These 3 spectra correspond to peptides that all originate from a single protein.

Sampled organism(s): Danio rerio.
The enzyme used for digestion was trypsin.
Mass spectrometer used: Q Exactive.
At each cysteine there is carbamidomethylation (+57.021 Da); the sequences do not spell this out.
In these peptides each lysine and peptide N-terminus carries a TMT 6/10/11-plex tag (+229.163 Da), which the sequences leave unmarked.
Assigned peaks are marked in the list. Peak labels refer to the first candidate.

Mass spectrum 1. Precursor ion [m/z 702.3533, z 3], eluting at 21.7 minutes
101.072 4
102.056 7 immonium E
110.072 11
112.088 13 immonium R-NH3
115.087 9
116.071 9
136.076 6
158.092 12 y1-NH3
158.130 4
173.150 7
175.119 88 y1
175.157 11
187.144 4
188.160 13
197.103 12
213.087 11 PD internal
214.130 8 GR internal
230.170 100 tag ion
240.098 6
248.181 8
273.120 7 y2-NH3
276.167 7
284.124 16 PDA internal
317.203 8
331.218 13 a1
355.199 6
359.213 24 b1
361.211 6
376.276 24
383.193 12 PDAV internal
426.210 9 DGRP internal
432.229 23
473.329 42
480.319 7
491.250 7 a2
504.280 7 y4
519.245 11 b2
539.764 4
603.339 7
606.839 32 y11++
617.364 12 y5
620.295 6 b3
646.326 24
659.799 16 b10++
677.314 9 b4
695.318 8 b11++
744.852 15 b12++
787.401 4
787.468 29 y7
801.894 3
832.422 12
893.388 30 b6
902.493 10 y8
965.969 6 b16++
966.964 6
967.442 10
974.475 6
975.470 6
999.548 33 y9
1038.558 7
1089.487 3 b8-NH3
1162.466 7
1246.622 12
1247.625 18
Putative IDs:
1. ECTGTDGRPDAVITLDR - 0.99

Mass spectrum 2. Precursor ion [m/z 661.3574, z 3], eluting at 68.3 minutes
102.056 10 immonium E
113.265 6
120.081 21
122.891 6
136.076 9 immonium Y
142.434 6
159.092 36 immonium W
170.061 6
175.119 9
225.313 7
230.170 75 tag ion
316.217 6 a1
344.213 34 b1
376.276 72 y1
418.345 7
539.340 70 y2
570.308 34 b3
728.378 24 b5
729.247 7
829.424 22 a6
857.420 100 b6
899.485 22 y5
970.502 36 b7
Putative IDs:
1. NPETGELISSWYK - 0.99

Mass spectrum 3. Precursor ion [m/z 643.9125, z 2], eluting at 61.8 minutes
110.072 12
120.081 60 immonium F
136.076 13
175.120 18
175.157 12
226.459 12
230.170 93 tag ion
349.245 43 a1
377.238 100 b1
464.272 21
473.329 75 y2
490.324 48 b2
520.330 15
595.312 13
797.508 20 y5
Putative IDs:
1. FIPNLPK - 0.85
2. anything else - 0.15

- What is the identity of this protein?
  Dipeptidyl peptidase 3 (dpp3, Q6DI20).

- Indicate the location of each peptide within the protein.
  FIPNLPK (114-120), NPETGELISSWYK (478-490), ECTGTDGRPDAVITLDR (591-607).

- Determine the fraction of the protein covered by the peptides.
  In residues: 37 of 727, or 5%.